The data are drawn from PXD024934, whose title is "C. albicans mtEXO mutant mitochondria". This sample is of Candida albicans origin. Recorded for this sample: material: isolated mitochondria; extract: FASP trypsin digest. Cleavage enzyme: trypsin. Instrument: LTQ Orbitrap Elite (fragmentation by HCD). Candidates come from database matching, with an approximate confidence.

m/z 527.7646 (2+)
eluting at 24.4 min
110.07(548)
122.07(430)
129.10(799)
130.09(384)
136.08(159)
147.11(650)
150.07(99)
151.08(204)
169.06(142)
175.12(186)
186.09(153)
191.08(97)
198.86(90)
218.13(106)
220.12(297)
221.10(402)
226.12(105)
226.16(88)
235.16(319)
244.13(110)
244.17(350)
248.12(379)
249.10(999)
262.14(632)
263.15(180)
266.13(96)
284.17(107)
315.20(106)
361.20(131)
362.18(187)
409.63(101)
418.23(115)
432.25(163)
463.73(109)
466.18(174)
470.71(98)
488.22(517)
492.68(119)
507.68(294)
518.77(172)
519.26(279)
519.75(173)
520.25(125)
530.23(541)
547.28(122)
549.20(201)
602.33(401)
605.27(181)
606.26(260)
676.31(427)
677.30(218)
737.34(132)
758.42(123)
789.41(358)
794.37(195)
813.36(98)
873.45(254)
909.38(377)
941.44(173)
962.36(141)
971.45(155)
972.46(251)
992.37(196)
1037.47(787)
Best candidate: QHIEDAVDK (high)
Chemical formula: C44H71N13O17
Share of listed intensity explained: 42%
Source protein: Succinate-semialdehyde dehydrogenase (UGA2, Q59T88)
Residues: 365-373
Species: Candida albicans
Interpreted peaks:
110.07(548) imm. H
122.07(430) unknown
129.10(799) y1-H2O
130.09(384) y1-NH3
136.08(159) unknown
147.11(650) y1
150.07(99) unknown
151.08(204) unknown
169.06(142) unknown
175.12(186) unknown
186.09(153) unknown
191.08(97) unknown
198.86(90) unknown
218.13(106) unknown
220.12(297) unknown
221.10(402) unknown
226.12(105) unknown
226.16(88) unknown
235.16(319) unknown
244.13(110) y2-H2O
244.17(350) unknown
248.12(379) b2-H2O
249.10(999) b2-NH3
262.14(632) y2
263.15(180) unknown
266.13(96) b2
284.17(107) unknown
315.20(106) unknown
361.20(131) y3
362.18(187) b3-NH3
409.63(101) unknown
418.23(115) unknown
432.25(163) y4
463.73(109) y8++
466.18(174) unknown
470.71(98) unknown
488.22(517) unknown
492.68(119) unknown
507.68(294) unknown
518.77(172) precursor-H2O++
519.26(279) precursor-NH3++
519.75(173) unknown
520.25(125) unknown
530.23(541) unknown
547.28(122) y5
549.20(201) unknown
602.33(401) unknown
605.27(181) b5-H2O
606.26(260) b5-NH3
676.31(427) y6
677.30(218) unknown
737.34(132) unknown
758.42(123) unknown
789.41(358) y7
794.37(195) unknown
813.36(98) unknown
873.45(254) unknown
909.38(377) unknown
941.44(173) unknown
962.36(141) unknown
971.45(155) unknown
972.46(251) unknown
992.37(196) unknown
1037.47(787) unknown